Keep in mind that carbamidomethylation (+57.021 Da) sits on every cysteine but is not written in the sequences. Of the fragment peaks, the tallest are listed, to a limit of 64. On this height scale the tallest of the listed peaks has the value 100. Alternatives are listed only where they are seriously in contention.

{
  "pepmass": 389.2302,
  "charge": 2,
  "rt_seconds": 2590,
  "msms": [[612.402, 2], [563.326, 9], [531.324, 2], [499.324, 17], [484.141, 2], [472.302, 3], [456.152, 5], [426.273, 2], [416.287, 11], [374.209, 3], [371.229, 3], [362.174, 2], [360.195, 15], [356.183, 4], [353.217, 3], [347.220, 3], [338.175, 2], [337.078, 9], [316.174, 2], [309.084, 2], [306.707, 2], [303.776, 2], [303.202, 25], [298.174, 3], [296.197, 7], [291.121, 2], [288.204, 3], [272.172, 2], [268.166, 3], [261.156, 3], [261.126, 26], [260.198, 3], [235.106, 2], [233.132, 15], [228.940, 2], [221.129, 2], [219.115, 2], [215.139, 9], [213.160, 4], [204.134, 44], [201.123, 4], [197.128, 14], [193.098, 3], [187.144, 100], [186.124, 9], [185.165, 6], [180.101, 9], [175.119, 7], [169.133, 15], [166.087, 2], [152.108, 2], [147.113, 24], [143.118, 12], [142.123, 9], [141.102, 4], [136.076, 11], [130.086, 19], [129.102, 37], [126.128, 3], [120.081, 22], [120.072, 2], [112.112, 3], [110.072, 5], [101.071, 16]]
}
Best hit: TLM[Oxidation]LVGK (confidence 0.99)
PTMs: oxidation on M3; Calculated mass: 776.4466 Da; Share of listed intensity explained: 65%; Bond coverage: 5 of 6; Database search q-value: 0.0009; From protein: Dipeptidase B, isoform A (Dip-B, Q9VFQ9); Location: 250-256; Stretches of unproven order: T1-L2
Fragment assignments:
187.144  a2
204.134  y2
129.102  y1-H2O
261.126  internal LM[Oxidation]
303.202  y3
147.113  y1
130.086  y1-NH3
499.324  y5-CH4SO
360.195  internal M[Oxidation]LV
233.132  internal LM[Oxidation]-CO
197.128  b2-H2O
416.287  y4
215.139  b2
563.326  y5
186.124  y2-H2O
185.165  internal LV-CO
213.160  internal LV
374.209  internal LM[Oxidation]L
298.174  b3-CH4SO
362.174  b3

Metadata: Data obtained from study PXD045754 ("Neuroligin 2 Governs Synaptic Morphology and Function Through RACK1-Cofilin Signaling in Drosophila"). The sample was obtained from Drosophila melanogaster. The study asks how Drosophila Neuroligin 2 (DNlg2) controls F-actin assembly at the neuromuscular junction. Mass spectrometry was used to find DNlg2-interacting proteins. One experiment used GFP-Trap pull-down of EGFP-tagged DNlg2 against a GFP-only control. The other used GST pull-downs of the extracellular and intracellular DNlg2 fragments incubated with adult fly head lysate. The sample: extract: affinity pull-down. For digestion, trypsin was used. Mass spectrometer Q Exactive, fragmentation HCD.